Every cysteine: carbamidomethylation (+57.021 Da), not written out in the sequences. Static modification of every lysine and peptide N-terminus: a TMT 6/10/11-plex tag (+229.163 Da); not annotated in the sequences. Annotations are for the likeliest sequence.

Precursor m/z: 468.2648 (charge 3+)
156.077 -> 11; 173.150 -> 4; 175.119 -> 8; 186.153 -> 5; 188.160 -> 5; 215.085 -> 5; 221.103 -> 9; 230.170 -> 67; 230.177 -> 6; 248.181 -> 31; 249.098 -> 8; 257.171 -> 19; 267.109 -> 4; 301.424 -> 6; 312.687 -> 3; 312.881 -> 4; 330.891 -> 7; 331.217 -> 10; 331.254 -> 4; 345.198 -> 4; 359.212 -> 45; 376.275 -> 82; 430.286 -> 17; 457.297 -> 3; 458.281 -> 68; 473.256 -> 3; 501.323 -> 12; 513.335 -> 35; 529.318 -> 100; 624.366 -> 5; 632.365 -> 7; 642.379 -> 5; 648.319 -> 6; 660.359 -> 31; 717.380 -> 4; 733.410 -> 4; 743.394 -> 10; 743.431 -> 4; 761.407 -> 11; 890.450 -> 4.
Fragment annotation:
376.28,y1 +K
513.34,y2 +H
257.17,y2^2
642.38,y3 +E
743.43,y4 +T
473.26,y6^2 +AM
359.21,b1 +E
458.28,b2 +V
529.32,b3 +A
660.36,b4 +M
761.41,b5 +T
890.45,b6 +E
624.37,y3-H2O
312.69,y3-H2O^2
743.39,b5-H2O
331.22,a1
430.29,a2
501.32,a3
632.37,a4
733.41,a5
249.10,internal-EH-H2O
267.11,internal-EH
230.17,intact tag
Leading candidate: EVAMTEHK
How sure: 99%
Molecular formula: C55[13C]8H105N13[15N]2O18S; Monoisotopic mass: 1401.7692 Da; Mass error: +2.4 ppm; Share of listed intensity explained: 82%; Backbone bonds with an ion: 7 of 7; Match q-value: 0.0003; Protein's organism: Mus musculus; Observed mass: 1401.773 Da; Stretches of unproven order: none

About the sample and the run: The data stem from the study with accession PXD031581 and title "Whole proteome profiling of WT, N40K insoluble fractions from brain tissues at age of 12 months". Source species: Mus musculus. The sample: run type: fraction series; material: hippocampus; time: 12 months of age; extract: RIPA-insoluble fraction (8 M urea, 2% SDS); tmt mix: wild type and N40K transgenic; fraction: 34. Enzyme: trypsin. Acquisition details: instrument Q Exactive HF, fragmentation HCD.